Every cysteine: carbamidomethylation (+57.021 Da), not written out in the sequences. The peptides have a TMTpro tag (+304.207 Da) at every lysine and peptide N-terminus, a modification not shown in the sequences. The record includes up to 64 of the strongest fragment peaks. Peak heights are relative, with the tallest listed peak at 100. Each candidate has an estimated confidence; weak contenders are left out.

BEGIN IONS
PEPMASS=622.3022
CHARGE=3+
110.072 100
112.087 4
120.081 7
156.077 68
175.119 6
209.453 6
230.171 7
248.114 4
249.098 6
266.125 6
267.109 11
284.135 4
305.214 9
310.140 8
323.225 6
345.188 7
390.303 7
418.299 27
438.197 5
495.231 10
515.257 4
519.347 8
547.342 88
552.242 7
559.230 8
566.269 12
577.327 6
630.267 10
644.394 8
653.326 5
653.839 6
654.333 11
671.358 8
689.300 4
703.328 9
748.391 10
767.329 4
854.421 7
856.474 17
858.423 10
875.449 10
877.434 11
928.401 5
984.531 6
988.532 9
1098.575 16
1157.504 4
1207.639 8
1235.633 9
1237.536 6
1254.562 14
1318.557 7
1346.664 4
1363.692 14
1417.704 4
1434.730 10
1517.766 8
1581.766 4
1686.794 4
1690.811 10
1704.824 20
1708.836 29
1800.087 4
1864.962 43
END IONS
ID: LEPPDQNHAGAM(ox)QH
Probability correct: 99%
Formula: C72[13C]7H122N22[15N]2O26S | Error: -0.6 ppm | Explained intensity: 67% | Cleavages seen: 12 of 13 | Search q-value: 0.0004 | Protein match: E3 ubiquitin-protein ligase PPP1R11 (PPP1R11, A0A9F3QUY9) | Location: 118-131 | Protein's organism: Python bivittatus | Neutral mass: 1863.885 Da | Order not shown by the fragments: P4-D5
Explained peaks:
* 110.07 = immonium H
* 156.08 = y1
* 266.13 = y2-H2O
* 267.11 = y2-NH3
* 284.14 = y2
* 305.21 = whole tag
* 310.14 = int PPD
* 390.30 = a1
* 418.30 = b1
* 438.20 = int PPDQ
* 495.23 = y5-CH4SO
* 519.35 = a2
* 547.34 = b2
* 552.24 = int PPDQN
* 559.23 = y5
* 566.27 = y6-CH4SO
* 630.27 = y6
* 644.39 = b3
* 653.84 = b9²⁺
* 689.30 = int PPDQNH
* 703.33 = y7-CH4SO
* 767.33 = y7
* 856.47 = b5
* 984.53 = b6
* 1098.58 = b7
* 1157.50 = y11-CH4SO
* 1207.64 = a8
* 1235.63 = b8
* 1254.56 = y12-CH4SO
* 1318.56 = y12
* 1346.66 = b10-NH3
* 1363.69 = b10
* 1417.70 = b11-NH3
* 1434.73 = b11
* 1517.77 = b12-CH4SO
* 1581.77 = b12

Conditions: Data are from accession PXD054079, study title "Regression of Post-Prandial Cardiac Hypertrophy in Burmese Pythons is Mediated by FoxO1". The biological material was derived from Python bivittatus. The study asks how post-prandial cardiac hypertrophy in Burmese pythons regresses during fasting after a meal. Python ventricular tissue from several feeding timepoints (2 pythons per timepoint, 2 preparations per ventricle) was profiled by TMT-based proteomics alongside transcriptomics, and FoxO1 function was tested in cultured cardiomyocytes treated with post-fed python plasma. Recorded for this sample: material: heart ventricle tissue; mixed: pooled feeding timepoints (TMT multiplex). Cleavage enzyme: trypsin. These spectra were measured on Q Exactive HF-X. Multiply charged fragments may be listed at their singly charged m/z, since the data were charge-deconvoluted.